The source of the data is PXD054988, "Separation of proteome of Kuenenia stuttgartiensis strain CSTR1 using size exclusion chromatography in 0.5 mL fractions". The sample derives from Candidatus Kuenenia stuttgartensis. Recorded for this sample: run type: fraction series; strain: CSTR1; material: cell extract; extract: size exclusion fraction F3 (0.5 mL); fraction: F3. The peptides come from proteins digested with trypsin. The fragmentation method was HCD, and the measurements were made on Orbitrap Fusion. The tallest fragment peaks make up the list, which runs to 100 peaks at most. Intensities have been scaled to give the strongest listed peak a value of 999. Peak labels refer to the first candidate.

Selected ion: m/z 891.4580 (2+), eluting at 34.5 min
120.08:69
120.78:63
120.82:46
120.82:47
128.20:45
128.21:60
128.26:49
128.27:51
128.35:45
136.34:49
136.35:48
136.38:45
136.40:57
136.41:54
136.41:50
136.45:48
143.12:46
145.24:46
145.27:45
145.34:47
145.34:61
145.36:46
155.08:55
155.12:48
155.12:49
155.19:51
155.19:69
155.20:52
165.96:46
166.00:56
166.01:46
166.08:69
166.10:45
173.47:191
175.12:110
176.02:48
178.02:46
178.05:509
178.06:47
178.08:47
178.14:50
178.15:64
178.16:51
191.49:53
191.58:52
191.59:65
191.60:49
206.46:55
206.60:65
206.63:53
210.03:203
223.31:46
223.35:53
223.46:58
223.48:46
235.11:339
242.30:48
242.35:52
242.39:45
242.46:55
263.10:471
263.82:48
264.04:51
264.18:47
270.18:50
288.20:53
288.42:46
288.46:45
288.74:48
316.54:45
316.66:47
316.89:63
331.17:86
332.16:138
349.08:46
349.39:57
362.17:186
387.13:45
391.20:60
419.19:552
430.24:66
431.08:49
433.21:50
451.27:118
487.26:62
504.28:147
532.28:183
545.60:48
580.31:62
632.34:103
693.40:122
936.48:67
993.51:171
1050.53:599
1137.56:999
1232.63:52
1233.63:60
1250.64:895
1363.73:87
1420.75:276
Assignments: 120.08 = immonium F, 175.12 = y1, 235.11 = a2, 263.10 = b2, 270.18 = VGI internal, 288.20 = y2, 362.17 = b3, 391.20 = a4, 419.19 = b4, 451.27 = y3, 504.28 = a5, 532.28 = b5, 580.31 = y4, 693.40 = y5, 936.48 = y7, 993.51 = y8, 1050.53 = y9, 1137.56 = y10, 1232.63 = y11-H2O, 1233.63 = y11-NH3, 1250.64 = y11, 1363.73 = y12, 1420.75 = y13
Match: DFVGILSGGNELEYLR 0.99
Elemental formula: C80H124N20O26; Theoretical neutral mass: 1780.8996 Da; Precursor mass error: +1.1 ppm; Matched intensity: 54%; Bonds covered: 13 of 15; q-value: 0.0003; Termini: one end was not made by the enzyme; Residues the ladder does not order: D1-F2, N10-E11